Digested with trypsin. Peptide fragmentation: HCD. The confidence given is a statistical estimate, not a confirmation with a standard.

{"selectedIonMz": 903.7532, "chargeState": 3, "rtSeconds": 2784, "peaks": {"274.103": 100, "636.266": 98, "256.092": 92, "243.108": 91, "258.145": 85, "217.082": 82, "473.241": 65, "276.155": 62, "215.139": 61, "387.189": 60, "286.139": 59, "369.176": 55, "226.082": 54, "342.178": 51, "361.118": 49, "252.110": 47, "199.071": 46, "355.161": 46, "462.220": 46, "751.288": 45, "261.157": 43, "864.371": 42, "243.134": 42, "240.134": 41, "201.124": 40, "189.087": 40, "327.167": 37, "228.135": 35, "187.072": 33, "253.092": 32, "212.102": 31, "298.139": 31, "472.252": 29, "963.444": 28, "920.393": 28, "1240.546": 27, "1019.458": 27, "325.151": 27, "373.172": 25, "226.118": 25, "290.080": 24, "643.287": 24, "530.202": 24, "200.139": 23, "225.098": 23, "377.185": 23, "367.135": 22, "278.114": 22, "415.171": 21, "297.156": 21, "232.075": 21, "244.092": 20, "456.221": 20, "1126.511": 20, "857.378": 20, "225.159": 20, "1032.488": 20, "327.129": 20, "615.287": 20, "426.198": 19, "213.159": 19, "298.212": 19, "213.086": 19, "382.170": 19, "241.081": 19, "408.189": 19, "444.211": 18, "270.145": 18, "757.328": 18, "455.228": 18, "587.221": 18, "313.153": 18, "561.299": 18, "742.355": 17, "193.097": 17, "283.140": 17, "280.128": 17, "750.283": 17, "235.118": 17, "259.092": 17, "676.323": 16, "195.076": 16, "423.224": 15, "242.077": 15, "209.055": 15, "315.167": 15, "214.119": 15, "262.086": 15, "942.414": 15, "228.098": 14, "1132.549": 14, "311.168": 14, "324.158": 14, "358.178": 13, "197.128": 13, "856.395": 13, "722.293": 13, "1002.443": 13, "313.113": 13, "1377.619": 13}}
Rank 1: IGDTVNQVGLGYDHNYVLDC(+71.04)GEEK
ID confidence: about even, 40%
What each peak is:
228.14	int. GLG
256.09	int. GDT-H2O
258.15	a3
274.10	int. GDT
276.16	y2
286.14	b3
297.16	int. TVN-H2O
315.17	int. TVN
342.18	int. VNQ
361.12	int. C(+71.04)GE
367.14	int. DHN
369.18	b4-H2O
373.17	int. GDTV
387.19	b4
415.17	int. HNY
444.21	y4-H2O
462.22	y4
530.20	int. YDHN
636.27	y5
751.29	y6
864.37	y7
963.44	y8
1126.51	y9
1240.55	y10
1377.62	y11